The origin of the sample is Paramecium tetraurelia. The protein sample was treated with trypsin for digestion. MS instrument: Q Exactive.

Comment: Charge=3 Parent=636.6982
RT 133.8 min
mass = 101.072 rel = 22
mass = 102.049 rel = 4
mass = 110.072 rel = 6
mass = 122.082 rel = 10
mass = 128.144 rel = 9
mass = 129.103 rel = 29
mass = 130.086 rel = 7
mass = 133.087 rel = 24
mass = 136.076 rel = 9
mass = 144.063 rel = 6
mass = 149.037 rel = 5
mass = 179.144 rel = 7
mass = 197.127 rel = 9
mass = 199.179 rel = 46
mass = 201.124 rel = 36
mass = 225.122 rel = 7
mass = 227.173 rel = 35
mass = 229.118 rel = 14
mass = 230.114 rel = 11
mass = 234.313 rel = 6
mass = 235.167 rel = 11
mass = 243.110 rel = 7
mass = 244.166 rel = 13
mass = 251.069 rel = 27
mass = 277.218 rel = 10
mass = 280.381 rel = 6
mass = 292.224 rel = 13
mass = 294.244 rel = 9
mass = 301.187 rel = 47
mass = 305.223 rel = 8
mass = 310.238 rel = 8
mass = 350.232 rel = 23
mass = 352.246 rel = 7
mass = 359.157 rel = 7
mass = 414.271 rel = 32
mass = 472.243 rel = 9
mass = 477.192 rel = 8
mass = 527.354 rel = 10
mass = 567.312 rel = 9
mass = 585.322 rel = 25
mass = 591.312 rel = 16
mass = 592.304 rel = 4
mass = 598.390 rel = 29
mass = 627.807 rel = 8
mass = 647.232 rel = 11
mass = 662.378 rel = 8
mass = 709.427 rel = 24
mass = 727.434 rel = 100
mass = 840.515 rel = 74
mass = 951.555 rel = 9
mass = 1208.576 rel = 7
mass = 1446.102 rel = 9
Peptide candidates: {"LLTQELNQQIEAILGPK": "very high, 99%"}
Mods: none
Mass error: -0.0 ppm
Explained intensity: 61%
Observed mass: 1907.073 Da
Fragment ions: 101.072 imm Q | 129.103 y1-H2O | 130.086 y1-NH3 | 199.179 a2 | 227.173 b2 | 230.114 int TQ | 243.110 int NQ | 244.166 y2 | 301.187 y3 | 359.157 int TQE | 414.271 y4 | 527.354 y5 | 567.312 b5-H2O | 585.322 b5 | 598.390 y6 | 662.378 y12^2 | 709.427 y7-H2O | 727.434 y7 | 840.515 y8 | 951.555 y9-NH3